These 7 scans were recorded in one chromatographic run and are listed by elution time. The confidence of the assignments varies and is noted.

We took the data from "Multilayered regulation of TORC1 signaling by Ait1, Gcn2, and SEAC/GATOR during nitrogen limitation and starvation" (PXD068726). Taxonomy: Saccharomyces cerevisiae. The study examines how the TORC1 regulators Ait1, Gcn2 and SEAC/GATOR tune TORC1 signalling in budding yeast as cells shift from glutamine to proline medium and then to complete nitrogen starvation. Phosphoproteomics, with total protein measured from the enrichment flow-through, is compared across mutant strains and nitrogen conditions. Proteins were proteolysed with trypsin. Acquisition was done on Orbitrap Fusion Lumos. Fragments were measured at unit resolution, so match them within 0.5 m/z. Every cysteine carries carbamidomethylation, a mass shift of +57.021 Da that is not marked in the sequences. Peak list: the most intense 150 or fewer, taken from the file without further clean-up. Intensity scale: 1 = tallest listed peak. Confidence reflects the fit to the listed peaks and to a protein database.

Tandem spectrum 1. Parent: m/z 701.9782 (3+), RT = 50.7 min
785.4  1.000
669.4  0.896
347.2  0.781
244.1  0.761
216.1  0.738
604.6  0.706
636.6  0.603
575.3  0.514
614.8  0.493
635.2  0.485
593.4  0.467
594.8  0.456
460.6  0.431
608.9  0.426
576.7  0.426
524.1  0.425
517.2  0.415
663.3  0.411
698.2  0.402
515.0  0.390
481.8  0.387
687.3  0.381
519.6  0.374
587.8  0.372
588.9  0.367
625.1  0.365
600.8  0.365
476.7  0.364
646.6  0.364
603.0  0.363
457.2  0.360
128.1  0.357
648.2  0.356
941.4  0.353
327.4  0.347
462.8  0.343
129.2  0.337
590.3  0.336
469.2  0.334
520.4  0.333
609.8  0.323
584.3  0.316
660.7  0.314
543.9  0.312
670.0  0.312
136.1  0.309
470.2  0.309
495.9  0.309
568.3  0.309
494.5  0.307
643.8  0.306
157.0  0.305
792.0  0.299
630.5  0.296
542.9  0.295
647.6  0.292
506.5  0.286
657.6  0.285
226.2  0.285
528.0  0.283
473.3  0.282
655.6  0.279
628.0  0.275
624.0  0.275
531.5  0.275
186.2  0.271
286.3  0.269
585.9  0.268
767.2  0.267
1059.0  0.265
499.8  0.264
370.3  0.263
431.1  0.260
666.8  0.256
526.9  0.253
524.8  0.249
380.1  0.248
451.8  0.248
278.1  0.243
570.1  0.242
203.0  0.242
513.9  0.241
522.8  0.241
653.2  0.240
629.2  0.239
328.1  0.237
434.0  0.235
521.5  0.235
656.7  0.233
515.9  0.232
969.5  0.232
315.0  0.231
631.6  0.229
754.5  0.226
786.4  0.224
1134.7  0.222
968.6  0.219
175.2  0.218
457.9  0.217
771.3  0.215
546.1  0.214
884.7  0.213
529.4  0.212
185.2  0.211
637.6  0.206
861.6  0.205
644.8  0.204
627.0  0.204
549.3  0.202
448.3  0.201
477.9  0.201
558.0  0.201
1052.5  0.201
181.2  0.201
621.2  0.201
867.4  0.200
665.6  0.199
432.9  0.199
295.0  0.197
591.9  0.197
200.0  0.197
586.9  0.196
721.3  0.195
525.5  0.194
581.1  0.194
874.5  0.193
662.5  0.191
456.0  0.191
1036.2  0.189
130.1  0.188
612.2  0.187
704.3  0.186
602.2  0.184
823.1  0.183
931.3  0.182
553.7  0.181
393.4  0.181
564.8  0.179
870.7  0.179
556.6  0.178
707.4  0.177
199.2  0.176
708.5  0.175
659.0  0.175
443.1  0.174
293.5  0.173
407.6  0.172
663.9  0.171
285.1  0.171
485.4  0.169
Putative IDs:
  ANS[Phospho]PKKPSDGTGVSASDT[Phospho]PK, 55%
  ANSPKKPSDGT[Phospho]GVSASDT[Phospho]PK, 10%
  ANSPKKPS[Phospho]DGTGVSASDT[Phospho]PK, 10%
  ANS[Phospho]PKKPSDGTGVSAS[Phospho]DTPK, 10%
The doubt is over which residue is modified.
Precursor neutral mass: 2102.913 Da
Ion assignments (best match): y7 785.4; precursor-H3PO4 3+ 669.4; y2 244.1; y6 698.2; y7-H3PO4 687.3; y9 941.4; b13 2+ 660.7; y5 627.0

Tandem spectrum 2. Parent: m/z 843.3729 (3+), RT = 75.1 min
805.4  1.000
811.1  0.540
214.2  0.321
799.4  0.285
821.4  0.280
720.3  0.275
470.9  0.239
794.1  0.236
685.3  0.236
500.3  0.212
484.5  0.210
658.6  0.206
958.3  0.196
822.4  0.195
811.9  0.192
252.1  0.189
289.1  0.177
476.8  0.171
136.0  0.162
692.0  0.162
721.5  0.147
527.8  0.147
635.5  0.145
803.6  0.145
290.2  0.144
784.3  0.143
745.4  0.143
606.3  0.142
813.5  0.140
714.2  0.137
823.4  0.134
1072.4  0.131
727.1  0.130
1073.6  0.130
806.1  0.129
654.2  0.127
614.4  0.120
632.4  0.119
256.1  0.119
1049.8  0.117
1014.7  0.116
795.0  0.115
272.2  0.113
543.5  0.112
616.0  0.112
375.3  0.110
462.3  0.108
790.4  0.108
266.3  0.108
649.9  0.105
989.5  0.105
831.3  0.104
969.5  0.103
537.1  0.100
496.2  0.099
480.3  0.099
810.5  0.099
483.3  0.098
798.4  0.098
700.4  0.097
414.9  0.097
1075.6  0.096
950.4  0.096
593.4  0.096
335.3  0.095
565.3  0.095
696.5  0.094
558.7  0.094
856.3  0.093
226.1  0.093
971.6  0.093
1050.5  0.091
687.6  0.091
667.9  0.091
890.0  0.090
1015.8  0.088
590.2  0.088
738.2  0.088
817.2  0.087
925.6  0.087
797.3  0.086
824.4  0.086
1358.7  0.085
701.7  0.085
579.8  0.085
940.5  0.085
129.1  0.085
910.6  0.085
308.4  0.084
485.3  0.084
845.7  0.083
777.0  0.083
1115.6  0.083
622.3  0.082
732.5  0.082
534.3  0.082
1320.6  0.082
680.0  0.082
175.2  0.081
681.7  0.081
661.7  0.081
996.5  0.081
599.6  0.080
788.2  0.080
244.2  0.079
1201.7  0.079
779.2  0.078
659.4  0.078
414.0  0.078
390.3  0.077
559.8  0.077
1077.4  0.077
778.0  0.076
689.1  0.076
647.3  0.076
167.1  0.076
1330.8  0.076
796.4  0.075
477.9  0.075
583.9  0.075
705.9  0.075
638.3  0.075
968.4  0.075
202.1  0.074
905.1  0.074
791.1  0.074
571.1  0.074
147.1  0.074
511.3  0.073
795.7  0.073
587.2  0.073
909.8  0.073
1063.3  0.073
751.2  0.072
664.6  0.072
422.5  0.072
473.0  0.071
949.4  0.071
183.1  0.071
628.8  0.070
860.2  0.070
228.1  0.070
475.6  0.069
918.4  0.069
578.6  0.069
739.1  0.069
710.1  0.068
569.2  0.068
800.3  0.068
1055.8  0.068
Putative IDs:
  RIDDANIST[Phospho]FNENHTNSTENR, 65%
  RIDDANIS[Phospho]TFNENHTNSTENR, 35%
The doubt is over which residue is modified.
Precursor neutral mass: 2527.097 Da
Ion assignments (best match): b14-H3PO4 2+ 805.4; precursor-H3PO4 3+ 811.1; y7 821.4; y6 720.3; b6 685.3; b4 500.3; y2 289.1; y6 isotope 721.5; y5 606.3; y9 1072.4; b7 798.4; b12-H3PO4 1358.7; a1 129.1; b12-H3PO4 2+ 680.0; y1 175.2; y10 1201.7; b9-H3PO4 968.4; b15 2+ 905.1

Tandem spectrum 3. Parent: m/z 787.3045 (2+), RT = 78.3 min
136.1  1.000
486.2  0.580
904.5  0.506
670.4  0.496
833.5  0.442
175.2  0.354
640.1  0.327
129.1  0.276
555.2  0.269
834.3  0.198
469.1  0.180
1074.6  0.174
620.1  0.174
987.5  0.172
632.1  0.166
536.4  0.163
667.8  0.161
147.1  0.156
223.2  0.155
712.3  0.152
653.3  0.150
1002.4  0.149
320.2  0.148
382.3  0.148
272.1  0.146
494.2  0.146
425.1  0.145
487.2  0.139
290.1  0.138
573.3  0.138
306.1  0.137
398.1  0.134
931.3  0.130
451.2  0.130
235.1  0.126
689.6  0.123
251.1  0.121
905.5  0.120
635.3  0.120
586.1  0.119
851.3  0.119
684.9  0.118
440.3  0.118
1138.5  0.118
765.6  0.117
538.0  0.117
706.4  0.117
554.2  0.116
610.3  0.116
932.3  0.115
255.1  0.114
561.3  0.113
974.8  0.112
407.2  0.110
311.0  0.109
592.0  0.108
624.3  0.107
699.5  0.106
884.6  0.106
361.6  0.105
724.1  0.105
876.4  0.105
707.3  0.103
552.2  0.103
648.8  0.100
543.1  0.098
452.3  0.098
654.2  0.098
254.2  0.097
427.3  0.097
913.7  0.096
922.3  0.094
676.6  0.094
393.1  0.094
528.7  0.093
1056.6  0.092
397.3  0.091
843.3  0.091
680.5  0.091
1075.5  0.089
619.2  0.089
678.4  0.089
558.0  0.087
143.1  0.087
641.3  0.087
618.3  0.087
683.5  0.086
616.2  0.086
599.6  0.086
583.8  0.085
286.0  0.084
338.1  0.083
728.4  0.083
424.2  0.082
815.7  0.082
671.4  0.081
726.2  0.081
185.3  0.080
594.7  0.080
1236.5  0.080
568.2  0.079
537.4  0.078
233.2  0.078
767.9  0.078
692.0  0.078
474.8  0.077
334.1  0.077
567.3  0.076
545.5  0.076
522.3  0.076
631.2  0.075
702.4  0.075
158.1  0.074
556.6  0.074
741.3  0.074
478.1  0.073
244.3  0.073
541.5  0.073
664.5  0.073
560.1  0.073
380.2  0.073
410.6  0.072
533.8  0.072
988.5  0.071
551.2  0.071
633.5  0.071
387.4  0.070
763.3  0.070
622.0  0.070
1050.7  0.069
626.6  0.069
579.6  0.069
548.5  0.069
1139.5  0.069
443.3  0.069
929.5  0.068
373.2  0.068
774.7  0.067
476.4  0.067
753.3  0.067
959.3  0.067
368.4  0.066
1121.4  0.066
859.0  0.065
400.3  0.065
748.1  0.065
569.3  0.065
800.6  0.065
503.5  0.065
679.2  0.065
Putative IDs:
  SSYSM[Oxidation]AYDS[Phospho]PVDR, 99%
Chemical formula: C62H93N16O28PS
Calculated monoisotopic mass: 1572.5804 Da
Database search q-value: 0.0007
Precursor neutral mass: 1572.594 Da
Ion assignments: immonium Y 136.1; y4 486.2; y8-H3PO4 904.5; y6-H3PO4 670.4; y7-H3PO4 833.5; y1 175.2; y5-H3PO4 or b5-NH3 555.2; y7-H3PO4 isotope 834.3; a2 147.1; y5 653.3; y8 1002.4; b3-H2O 320.2; b4 425.1; y4 isotope 487.2; y2 290.1; y7 931.3; y8-H3PO4 isotope 905.5; y5-H2O 635.3; y10-H3PO4 1138.5; b5-H2O 554.2; b4-H2O 407.2; b3 338.1; y6-H3PO4 isotope 671.4; y10 1236.5; y1-NH3 158.1; y10-H3PO4 isotope 1139.5

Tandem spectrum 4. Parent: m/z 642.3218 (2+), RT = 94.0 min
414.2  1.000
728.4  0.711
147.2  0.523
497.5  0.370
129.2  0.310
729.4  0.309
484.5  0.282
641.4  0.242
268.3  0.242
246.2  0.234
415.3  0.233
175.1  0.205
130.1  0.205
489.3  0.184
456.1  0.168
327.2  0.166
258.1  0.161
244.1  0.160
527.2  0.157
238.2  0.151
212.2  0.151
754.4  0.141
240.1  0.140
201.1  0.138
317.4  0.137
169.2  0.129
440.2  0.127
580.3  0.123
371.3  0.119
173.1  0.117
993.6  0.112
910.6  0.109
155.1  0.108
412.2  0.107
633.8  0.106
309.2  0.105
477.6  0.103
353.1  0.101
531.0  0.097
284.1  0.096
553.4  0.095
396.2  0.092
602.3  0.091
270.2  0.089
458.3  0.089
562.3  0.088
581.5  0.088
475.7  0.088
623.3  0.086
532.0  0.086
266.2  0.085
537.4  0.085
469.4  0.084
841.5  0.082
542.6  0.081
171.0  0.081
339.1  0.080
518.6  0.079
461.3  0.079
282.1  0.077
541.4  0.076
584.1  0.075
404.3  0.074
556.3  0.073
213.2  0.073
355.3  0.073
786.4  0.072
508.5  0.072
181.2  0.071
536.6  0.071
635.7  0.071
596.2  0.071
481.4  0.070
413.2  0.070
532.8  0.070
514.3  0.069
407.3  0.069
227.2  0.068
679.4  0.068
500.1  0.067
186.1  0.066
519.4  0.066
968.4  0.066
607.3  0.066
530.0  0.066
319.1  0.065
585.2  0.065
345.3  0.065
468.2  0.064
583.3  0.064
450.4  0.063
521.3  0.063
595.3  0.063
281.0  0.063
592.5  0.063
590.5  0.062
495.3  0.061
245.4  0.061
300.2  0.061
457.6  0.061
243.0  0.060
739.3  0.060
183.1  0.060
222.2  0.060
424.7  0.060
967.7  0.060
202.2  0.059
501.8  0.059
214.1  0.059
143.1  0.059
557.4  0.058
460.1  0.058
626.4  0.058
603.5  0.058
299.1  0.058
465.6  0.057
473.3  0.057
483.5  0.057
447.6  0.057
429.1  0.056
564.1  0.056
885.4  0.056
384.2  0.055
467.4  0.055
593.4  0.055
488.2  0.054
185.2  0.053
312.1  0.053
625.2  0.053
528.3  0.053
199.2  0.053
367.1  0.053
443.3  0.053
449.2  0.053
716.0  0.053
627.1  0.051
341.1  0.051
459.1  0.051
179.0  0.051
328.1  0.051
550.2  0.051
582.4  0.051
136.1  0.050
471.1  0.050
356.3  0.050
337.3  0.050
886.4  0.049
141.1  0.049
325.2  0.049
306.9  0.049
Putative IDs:
  SSTS[Phospho]LSNLPAVK, 95%
Chemical formula: C51H91N14O22P
Calculated monoisotopic mass: 1282.6170 Da
Precursor neutral mass: 1282.629 Da
Ion assignments: y4 414.2; y7 728.4; y1 147.2; y1-H2O 129.2; y7 isotope 729.4; y2 246.2; y4 isotope 415.3; b2 175.1; b3-H2O 258.1; y5 527.2; y9-H3PO4 910.6; y4-H2O 396.2; y8 841.5; b4-H3PO4 345.3; b7-H2O 739.3; b6-H2O 625.2

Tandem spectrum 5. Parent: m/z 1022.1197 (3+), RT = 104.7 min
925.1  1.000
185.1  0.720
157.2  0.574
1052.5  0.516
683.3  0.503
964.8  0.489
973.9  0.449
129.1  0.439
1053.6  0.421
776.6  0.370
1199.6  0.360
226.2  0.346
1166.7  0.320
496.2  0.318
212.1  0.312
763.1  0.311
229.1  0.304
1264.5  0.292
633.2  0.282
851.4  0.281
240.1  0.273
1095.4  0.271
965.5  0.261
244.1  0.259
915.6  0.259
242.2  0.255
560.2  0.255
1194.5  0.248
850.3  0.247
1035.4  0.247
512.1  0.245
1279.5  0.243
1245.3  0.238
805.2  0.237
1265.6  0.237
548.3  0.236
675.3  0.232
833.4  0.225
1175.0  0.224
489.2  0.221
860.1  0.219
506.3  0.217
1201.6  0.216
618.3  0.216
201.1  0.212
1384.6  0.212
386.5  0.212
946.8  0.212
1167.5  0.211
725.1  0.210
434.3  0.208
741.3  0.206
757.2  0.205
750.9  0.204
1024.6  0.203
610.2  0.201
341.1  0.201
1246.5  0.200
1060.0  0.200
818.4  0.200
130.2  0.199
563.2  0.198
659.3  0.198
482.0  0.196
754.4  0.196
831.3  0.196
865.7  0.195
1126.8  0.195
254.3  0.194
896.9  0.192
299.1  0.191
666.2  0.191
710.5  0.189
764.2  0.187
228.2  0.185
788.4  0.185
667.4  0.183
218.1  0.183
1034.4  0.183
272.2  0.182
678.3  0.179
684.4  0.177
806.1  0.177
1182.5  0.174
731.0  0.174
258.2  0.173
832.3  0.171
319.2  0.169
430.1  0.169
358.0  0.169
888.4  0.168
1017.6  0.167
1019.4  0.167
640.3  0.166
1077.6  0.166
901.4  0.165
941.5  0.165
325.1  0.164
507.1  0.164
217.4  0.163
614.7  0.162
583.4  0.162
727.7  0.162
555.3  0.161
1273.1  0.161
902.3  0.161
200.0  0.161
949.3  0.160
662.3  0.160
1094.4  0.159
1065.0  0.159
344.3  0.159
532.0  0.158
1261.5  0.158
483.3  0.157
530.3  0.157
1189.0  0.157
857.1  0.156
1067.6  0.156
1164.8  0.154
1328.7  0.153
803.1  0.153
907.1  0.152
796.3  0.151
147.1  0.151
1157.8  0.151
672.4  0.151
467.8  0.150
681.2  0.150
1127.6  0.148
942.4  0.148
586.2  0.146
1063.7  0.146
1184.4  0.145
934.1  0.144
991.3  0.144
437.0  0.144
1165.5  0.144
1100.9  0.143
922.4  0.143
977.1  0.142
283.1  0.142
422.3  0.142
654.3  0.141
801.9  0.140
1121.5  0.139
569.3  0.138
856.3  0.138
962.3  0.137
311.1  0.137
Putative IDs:
  LASASS[Phospho]SLTHNDLMNNEFSDSTNNSSLK, 45%
  LASASSS[Phospho]LTHNDLMNNEFSDSTNNSSLK, 25%
  LASAS[Phospho]SSLTHNDLMNNEFSDSTNNSSLK, 15%
  LAS[Phospho]ASSSLTHNDLMNNEFSDSTNNSSLK, 5%
The doubt is over which residue is modified.
Precursor neutral mass: 3063.337 Da
Ion assignments (best match): b2 185.1; a2 157.2; y10 1052.5; y1-H2O 129.1; y10 isotope 1053.6; y11 1199.6; b15-H3PO4 2+ 763.1; b12 1264.5; y9 965.5; a3 244.1; y2-H2O 242.2; b12 isotope 1265.6; y5 548.3; y8-NH3 833.4; y4 434.3; b7-H2O 666.2; b3 272.2; y6 662.3; y5-H2O 530.3; y12 1328.7; y1 147.1

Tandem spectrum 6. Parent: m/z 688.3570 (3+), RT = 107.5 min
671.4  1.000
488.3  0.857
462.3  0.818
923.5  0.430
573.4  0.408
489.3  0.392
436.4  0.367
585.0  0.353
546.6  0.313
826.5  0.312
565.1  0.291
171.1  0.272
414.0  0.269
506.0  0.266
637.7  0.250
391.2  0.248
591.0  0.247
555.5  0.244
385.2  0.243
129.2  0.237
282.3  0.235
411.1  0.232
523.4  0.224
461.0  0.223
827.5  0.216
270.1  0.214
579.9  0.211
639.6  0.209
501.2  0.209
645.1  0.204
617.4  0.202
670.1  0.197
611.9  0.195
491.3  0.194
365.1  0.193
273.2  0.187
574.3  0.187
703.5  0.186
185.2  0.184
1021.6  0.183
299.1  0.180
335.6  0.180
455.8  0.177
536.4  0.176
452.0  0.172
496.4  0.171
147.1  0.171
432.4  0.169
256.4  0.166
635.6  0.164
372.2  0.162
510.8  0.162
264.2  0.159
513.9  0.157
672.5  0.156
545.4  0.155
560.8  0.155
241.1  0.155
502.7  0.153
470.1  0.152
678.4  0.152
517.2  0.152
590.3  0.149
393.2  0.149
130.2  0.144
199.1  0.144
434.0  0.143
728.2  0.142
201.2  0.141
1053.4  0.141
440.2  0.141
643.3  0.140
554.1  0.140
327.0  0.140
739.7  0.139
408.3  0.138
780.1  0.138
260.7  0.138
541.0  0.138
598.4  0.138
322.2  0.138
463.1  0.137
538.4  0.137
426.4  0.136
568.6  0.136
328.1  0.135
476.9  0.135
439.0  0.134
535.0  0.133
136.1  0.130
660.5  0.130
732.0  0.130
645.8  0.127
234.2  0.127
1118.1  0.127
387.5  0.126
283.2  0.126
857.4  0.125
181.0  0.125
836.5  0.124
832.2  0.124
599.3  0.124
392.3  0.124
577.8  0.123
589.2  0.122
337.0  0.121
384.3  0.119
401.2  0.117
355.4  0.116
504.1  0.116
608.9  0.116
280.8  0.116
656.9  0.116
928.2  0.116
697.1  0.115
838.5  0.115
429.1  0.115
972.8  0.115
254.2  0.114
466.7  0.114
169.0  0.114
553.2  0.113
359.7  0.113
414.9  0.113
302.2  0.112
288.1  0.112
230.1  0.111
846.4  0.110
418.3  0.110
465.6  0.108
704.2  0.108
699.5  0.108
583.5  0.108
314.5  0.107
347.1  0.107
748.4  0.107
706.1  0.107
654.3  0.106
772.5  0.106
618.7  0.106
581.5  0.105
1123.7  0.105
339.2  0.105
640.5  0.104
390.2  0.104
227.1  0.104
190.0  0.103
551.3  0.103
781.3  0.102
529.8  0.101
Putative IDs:
  RLSAYPPSTS[Phospho]PPLQPPFK, 30%
  RLS[Phospho]AYPPSTSPPLQPPFK, 30%
  RLSAYPPS[Phospho]TSPPLQPPFK, 25%
  RLSAYPPST[Phospho]SPPLQPPFK, 5%
The doubt is over which residue is modified.
Precursor neutral mass: 2062.049 Da
Ion assignments (best match): b6-NH3 671.4; y4 488.3; y8 2+ 462.3; y8 923.5; b5-H2O 573.4; y7 826.5; y3 391.2; y7 isotope 827.5; b2 270.1; y1 147.1; b6-NH3 isotope 672.5; y5-H2O 598.4; immonium Y 136.1; b3-H2O 339.2

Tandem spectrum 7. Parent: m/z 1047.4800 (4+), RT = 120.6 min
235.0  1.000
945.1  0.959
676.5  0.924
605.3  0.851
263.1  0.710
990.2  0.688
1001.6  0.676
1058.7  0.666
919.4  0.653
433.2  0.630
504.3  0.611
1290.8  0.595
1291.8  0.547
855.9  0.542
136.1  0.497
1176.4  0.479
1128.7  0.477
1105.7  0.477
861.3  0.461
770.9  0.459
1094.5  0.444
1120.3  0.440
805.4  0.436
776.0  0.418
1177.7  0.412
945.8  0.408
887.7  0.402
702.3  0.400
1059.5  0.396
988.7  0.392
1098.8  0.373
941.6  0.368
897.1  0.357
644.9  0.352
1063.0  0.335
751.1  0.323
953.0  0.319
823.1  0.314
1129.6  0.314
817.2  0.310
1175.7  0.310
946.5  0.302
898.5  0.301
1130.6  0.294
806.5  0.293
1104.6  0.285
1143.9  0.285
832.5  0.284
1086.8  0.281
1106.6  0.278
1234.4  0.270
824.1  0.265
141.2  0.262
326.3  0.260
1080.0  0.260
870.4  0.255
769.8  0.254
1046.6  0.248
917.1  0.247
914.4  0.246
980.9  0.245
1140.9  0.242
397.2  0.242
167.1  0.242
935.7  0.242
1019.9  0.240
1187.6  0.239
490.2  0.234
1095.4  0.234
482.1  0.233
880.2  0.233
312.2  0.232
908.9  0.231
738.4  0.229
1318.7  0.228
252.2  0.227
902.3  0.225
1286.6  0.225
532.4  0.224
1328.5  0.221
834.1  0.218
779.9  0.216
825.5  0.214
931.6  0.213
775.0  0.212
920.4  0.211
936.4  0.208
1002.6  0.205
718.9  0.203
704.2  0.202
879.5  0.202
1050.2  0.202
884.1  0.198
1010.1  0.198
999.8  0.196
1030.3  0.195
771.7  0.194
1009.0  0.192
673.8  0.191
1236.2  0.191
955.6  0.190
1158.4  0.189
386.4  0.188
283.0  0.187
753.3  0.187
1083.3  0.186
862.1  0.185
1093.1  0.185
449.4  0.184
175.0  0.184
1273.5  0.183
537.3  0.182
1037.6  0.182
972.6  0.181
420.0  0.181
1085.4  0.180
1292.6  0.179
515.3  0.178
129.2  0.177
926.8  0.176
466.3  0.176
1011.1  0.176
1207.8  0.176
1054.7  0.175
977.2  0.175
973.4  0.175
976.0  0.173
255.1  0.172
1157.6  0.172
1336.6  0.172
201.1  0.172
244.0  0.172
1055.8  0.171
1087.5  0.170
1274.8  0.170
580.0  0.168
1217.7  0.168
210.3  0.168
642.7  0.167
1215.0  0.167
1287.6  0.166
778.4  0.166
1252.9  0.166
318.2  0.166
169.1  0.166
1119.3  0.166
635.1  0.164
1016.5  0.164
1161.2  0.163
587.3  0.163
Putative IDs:
  VYAPPGYEQYARPQDELEDLNAS[Phospho]PLDANANEATAGSNR, 55%
  VYAPPGY[Phospho]EQYARPQDELEDLNASPLDANANEATAGSNR, 20%
  VYAPPGYEQY[Phospho]ARPQDELEDLNASPLDANANEATAGSNR, 10%
The doubt is over which residue is modified.
Precursor neutral mass: 4185.891 Da
Ion assignments (best match): y7 676.5; y6 605.3; b2 263.1; y9 919.4; y4 433.2; y5 504.3; y13 1290.8; y13 isotope 1291.8; immonium Y 136.1; y21 2+ 1105.7; y8 805.4; y23-H3PO4 2+ 1177.7; y14 2+ 702.3; y15 2+ 751.1; y12 1175.7; y8 isotope 806.5; y11 1104.6; y9 isotope 920.4; y13-NH3 1273.5; y11-NH3 1087.5; y6-H2O 587.3